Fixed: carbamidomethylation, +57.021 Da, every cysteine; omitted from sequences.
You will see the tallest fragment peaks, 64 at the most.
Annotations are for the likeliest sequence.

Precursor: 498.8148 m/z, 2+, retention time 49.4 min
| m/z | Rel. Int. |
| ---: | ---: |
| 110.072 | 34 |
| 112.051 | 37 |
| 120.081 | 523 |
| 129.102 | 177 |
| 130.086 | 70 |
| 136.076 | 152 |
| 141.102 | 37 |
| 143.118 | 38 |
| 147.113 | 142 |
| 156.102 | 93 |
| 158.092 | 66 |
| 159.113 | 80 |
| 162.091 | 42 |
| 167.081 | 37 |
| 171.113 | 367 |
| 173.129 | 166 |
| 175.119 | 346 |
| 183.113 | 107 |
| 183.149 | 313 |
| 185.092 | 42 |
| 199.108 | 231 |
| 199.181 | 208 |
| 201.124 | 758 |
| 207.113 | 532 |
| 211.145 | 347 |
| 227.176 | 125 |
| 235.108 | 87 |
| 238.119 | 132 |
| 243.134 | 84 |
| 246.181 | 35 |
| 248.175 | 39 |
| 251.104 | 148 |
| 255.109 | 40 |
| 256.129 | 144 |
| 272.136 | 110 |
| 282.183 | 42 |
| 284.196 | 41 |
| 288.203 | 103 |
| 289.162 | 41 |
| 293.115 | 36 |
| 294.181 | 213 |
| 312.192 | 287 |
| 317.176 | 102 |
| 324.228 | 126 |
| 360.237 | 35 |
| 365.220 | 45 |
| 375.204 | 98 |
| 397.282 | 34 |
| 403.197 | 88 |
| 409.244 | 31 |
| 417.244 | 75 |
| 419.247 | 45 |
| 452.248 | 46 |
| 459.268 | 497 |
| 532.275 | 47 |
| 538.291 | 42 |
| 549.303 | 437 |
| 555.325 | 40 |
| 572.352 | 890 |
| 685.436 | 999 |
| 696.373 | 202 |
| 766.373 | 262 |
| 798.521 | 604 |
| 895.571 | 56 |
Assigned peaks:
175.119: y1 +R
289.162: y2 +N
459.268: y4 +GL
572.352: y5 +L
685.436: y6 +L
798.521: y7 +L
895.571: y8 +P
199.108: b2 +TP
312.192: b3 +L
158.092: y1-NH3
272.136: y2-NH3
555.325: y5-NH3
294.181: b3-H2O
171.113: a2
284.196: a3
183.149: internal PL-CO
199.181: internal LL-CO
211.145: internal PL
227.176: internal LL
324.228: internal PLL
397.282: internal LLLG
Best hit: TPLLLGLNR
Assignment confidence: 0.99
Precursor mass error: +2.3 ppm | Stretches of unproven order: G6-L7
Probable second peptide in the scan: LSVFPSAFK, charge 2, m/z 498.28; its peaks: y1 147.113, b2 201.124, y3 365.220, y4 452.248, y5 549.303, y6 696.373

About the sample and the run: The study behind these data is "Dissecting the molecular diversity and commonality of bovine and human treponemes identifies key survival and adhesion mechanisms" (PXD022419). Digestion protease: trypsin. Instrument | Q Exactive.